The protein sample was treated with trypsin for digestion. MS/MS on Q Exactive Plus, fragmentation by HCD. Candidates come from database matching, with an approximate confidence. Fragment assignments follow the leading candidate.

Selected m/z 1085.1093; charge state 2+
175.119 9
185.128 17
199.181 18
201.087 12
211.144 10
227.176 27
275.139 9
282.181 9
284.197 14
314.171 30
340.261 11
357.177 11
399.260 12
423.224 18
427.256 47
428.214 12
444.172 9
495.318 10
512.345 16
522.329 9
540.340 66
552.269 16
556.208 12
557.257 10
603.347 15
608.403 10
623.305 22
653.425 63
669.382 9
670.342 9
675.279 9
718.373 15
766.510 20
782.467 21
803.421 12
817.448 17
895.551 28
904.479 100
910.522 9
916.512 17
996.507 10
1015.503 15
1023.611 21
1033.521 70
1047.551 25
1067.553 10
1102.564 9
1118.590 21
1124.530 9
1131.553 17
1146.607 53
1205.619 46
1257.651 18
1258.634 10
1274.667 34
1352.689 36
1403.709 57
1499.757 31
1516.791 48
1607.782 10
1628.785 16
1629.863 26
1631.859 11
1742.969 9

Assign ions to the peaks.
y3 +FEK = 423.22, y4 +E = 552.27, y5 +A = 623.31, y8 +PAL = 904.48, y9 +E = 1033.52, y10 +I = 1146.61, y11 +Q = 1274.67, y12 +E = 1403.71, y13 +L = 1516.79, y14 +L = 1629.86, y15 +L = 1742.97, b2 +AQ[Deamidated] = 201.09, b3 +I = 314.17, b4 +L = 427.26, b5 +L = 540.34, b6 +L = 653.43, b7 +L = 766.51, b8 +E = 895.55, b9 +Q = 1023.61, y6-H2O = 718.37, y9-H2O = 1015.50, y13-NH3 = 1499.76, b5-H2O = 522.33, a4 = 399.26, a5 = 512.35, int AL = 185.13, int IL-CO = 199.18, int IL = 227.18, int PAL = 282.18, int ILL = 340.26

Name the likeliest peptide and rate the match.
AQ[Deamidated]ILLLLEQIEPALAEFEK
Reliability: confident

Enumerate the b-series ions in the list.
b2, b3, b4, b5, b6, b7, b8 and b9.

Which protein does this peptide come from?
RE66761p (Tom70, Q8MT29), residues 375 to 393.